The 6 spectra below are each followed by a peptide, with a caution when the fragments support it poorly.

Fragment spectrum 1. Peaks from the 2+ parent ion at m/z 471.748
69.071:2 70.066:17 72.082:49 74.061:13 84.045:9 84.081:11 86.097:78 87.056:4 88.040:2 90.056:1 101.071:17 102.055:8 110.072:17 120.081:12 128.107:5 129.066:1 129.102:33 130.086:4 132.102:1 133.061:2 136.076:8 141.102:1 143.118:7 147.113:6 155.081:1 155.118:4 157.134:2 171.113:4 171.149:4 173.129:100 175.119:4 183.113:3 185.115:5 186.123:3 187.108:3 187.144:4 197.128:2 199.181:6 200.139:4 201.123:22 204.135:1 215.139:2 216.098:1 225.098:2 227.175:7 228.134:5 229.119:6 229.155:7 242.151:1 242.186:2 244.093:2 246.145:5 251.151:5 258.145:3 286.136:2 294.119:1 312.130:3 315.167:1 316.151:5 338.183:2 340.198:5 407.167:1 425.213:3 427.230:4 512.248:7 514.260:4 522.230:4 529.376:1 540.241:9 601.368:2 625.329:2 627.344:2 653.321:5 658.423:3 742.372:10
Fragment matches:
* 173.129 = a2
* 86.097 = imm. L/I
* 72.082 = imm. V
* 201.123 = b2
* 110.072 = imm. H
* 74.061 = a1
* 742.372 = y7
* 229.119 = internal DL
* 251.151 = internal HL
* 340.198 = y3
* 316.151 = b3
* 427.230 = y4
* 514.260 = y5
* 183.113 = b2-H2O
* 425.213 = internal LSSH
* 312.130 = internal SSH
* 627.344 = y6
* 88.040 = imm. D
* 338.183 = internal SHL
* 225.098 = internal SH
* 90.056 = y1
* 294.119 = internal SSH-H2O
Ranked matches:
- TVDLSSHLA	0.80

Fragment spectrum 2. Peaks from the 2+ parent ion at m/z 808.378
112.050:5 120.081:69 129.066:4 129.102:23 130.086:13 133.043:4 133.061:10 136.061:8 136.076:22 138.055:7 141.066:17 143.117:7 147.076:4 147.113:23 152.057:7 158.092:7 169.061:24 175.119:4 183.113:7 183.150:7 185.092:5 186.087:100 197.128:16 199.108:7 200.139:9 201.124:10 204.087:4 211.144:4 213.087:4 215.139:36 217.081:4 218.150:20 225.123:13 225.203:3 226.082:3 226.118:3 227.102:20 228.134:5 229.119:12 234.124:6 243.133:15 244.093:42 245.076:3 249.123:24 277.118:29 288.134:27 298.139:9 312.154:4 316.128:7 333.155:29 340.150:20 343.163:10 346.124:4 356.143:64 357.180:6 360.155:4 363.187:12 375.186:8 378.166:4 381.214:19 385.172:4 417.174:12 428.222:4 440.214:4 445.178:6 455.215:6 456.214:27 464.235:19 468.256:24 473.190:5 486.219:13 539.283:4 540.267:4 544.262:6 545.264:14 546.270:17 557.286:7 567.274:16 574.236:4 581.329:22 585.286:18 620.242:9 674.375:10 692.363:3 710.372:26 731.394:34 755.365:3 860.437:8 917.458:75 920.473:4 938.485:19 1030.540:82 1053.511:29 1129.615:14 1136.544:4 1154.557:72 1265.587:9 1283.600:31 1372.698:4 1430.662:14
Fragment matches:
* 186.087 = b2
* 1154.557 = y10
* 120.081 = imm. F
* 1283.600 = y11
* 1053.511 = y9
* 333.155 = b3
* 710.372 = y6
* 169.061 = b2-NH3
* 129.102 = y1-H2O
* 147.113 = y1
* 136.076 = imm. Y
* 581.329 = y5
* 218.150 = y2
* 381.214 = y3
* 938.485 = y8
* 1430.662 = y12
* 130.086 = y1-NH3
* 201.124 = y2-NH3
* 1265.587 = y11-H2O
* 200.139 = y2-H2O
* 158.092 = a2
* 316.128 = b3-NH3
* 473.190 = internal DEVE
* 360.155 = internal FET-H2O
* 920.473 = y8-H2O
* 346.124 = internal ETD
* 378.166 = internal FET
* 1136.544 = y10-H2O
* 692.363 = y6-H2O
Ranked matches:
- ANFETDEVELSYAK	0.99
Mods: none
Backbone bonds with an ion: 10 of 13
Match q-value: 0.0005

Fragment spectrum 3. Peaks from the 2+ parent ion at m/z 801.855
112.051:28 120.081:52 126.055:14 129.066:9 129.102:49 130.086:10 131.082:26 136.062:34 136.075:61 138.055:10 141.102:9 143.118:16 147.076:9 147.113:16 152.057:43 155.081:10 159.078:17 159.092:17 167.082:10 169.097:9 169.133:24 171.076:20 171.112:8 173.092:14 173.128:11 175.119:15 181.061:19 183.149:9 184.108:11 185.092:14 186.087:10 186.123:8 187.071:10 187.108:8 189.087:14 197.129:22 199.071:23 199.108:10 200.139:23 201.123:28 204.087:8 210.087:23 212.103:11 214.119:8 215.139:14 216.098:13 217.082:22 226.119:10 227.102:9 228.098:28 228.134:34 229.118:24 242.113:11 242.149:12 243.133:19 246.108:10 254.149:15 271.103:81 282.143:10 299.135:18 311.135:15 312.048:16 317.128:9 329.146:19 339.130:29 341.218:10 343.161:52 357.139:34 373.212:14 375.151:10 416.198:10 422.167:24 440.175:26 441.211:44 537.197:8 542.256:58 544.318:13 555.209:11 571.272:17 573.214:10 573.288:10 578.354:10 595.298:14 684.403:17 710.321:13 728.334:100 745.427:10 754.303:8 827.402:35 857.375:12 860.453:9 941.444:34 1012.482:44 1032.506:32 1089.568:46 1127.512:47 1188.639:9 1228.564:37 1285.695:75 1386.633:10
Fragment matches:
* 728.334 = y6
* 271.103 = y2
* 542.256 = y5
* 1127.512 = y10
* 441.211 = y4
* 1012.482 = y9
* 1228.564 = y11
* 827.402 = y7
* 357.139 = b4-H2O
* 941.444 = y8
* 199.071 = b2-H2O
* 217.082 = b2
* 159.092 = imm. W
* 189.087 = a2
* 710.321 = y6-H2O
* 1386.633 = y13
* 573.214 = b6-H2O
* 246.108 = a3
* 375.151 = b4
Ranked matches:
- ESGTTDANVWTGLHD	0.99
Mods: none
Backbone bonds with an ion: 10 of 14
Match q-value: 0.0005

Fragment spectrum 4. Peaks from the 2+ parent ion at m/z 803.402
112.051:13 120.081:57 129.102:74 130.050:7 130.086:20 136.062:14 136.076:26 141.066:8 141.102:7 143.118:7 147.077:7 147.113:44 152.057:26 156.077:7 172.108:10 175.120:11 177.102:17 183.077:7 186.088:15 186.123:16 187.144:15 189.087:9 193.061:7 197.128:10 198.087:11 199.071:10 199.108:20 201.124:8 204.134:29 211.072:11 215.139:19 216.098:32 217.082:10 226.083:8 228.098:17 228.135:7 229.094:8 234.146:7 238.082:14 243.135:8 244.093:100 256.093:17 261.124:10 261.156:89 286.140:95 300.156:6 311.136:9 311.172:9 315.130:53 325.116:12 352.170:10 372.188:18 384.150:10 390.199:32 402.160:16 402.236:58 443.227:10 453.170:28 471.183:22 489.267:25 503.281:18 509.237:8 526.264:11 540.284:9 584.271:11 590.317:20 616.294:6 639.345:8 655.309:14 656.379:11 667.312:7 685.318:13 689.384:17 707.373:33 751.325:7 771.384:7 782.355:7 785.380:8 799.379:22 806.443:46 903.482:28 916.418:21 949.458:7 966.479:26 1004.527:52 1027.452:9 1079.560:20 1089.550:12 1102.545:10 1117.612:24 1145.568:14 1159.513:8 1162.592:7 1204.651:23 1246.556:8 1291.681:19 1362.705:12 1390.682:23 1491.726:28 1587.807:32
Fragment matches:
* 244.093 = b2
* 286.140 = internal TSP
* 129.102 = y1-H2O
* 402.236 = y4
* 315.130 = b3
* 1004.527 = y10
* 147.113 = y1
* 216.098 = a2
* 903.482 = y9
* 489.267 = y5
* 1117.612 = y11
* 1204.651 = y12
* 471.183 = b5-H2O
* 590.317 = y6
* 130.086 = y1-NH3
* 1291.681 = y13
* 689.384 = y7
* 402.160 = b4
* 685.318 = b7-H2O
* 1362.705 = y14
* 584.271 = b6-H2O
* 384.150 = b4-H2O
* 226.083 = b2-H2O
* 234.146 = y2
Ranked matches:
- (cam)-ADASSLTVDVTSPASK	0.65
- AD(cam)ASSLTVDVTSPASK	0.05
The site of the modification is ambiguous.

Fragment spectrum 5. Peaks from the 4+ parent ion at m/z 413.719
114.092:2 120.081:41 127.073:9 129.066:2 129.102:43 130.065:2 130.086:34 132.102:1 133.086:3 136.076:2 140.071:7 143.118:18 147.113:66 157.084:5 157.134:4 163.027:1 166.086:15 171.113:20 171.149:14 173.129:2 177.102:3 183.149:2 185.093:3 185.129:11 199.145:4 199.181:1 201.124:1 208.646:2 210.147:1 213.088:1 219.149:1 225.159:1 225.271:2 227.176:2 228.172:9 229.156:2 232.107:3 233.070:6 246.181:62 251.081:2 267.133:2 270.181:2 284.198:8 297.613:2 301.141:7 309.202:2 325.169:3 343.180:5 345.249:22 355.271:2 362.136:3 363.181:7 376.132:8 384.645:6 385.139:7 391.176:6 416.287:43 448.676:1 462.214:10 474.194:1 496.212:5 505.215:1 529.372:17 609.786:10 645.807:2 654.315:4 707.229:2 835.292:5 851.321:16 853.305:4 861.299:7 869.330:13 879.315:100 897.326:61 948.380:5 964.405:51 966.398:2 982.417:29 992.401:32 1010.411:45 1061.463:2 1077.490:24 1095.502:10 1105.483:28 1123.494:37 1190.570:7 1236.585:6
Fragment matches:
* 879.315 = b8-H2O
* 147.113 = y1
* 246.181 = y2
* 897.326 = b8
* 1010.411 = b9
* 416.287 = y4
* 129.102 = y1-H2O
* 1123.494 = b10
* 130.086 = y1-NH3
* 992.401 = b9-H2O
* 982.417 = a9
* 1105.483 = b10-H2O
* 345.249 = y3
* 171.113 = internal AV
* 143.118 = internal AV-CO
* 529.372 = y5
* 171.149 = internal VV-CO
* 869.330 = a8
* 185.129 = internal LA
* 1095.502 = a10
* 228.172 = y2-H2O
* 284.198 = internal LAV
* 1236.585 = b11
* 157.134 = internal LA-CO
* 199.145 = internal VV
* 270.181 = internal AVV
* 208.646 = y4^2
* 227.176 = internal LL
* 229.156 = y2-NH3
* 173.129 = y3^2
* 199.181 = internal LL-CO
Ranked matches:
- ETSGNLEQLLLAVVK + a calcium ion in place of two protons (+37.947 Da) (site open)	0.90

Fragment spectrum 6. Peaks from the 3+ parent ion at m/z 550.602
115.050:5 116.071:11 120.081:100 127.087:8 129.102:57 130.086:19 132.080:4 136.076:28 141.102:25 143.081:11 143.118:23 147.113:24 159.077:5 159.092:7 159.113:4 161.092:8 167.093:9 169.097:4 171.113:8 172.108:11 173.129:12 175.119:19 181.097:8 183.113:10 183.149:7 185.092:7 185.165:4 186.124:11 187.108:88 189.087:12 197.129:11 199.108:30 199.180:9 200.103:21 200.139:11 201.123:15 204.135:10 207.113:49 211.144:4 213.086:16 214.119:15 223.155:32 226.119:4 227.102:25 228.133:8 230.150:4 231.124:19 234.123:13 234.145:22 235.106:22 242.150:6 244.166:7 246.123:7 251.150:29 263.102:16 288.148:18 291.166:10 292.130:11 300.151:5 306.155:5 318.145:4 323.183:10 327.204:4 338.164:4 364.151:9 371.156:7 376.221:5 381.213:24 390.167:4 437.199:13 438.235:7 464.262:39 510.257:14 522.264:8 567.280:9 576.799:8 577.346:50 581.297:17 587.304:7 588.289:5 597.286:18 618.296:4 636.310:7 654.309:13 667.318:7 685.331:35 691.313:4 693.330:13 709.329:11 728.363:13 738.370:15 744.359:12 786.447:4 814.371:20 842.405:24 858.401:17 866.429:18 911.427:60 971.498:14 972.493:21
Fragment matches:
* 120.081 = imm. F
* 129.102 = y1-H2O
* 147.113 = y1
* 381.213 = y3
* 842.405 = y7
* 234.145 = y2
* 130.086 = y1-NH3
* 581.297 = y5
* 510.257 = y4
* 728.363 = y6
* 709.329 = b6
* 186.124 = b1
* 323.183 = b2
* 306.155 = b2-NH3
* 691.313 = b6-H2O
Ranked matches:
- (cam)-KHPDSSVNFAEFSK	0.50
- K(cam)HPDSSVNFAEFSK	0.20
The site of the modification is ambiguous.

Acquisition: The analysed material came from Mus musculus. Enzyme used for proteolysis: trypsin. Acquired on timsTOF. Peaks come from MaxQuant's processed lists, in which most multiply charged fragments are given as 1+.